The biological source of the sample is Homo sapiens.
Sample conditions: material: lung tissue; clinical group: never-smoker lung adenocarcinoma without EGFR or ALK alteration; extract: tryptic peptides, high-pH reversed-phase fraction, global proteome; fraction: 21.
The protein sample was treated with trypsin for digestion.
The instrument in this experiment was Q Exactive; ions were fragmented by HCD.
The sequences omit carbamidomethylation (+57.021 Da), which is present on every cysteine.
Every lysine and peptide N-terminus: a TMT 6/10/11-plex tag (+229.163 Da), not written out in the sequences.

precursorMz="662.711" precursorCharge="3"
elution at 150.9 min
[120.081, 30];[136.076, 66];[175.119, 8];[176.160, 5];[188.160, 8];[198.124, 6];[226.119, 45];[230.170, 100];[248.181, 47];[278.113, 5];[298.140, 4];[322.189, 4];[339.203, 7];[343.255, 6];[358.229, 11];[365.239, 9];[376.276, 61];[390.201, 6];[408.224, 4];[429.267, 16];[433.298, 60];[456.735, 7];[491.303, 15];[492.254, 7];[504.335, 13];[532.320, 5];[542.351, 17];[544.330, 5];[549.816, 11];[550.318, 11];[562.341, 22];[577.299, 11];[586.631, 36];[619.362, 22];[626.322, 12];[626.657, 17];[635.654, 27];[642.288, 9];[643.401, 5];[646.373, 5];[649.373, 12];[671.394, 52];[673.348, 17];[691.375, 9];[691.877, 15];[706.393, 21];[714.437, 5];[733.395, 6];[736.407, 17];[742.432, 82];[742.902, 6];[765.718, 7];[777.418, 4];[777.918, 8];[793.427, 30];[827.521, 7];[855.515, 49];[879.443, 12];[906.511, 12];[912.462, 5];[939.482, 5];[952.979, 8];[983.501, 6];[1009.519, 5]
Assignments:
376.276: y1 +K
491.303: y2 +D
562.341: y3 +A
619.362: y4 +G
706.393: y5 +S
793.427: y6 +S
906.511: y7 +L
358.229: b1 +Q
429.267: b2 +A
542.351: b3 +L
671.394: b4 +E
742.432: b5 +A
855.515: b6 +L
544.330: y3-H2O
649.373: y11-H2O^2
643.401: a4
714.437: a5
827.521: a6
339.203: internal LPQ
230.170: tag ion
Leading candidate: QALEALPQLSSGADK (confidence 0.99)
Mods: only the fixed ones
Monoisotopic mass: 1985.1199 Da
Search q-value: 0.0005
Taxon: Homo sapiens
Observed mass: 1985.111 Da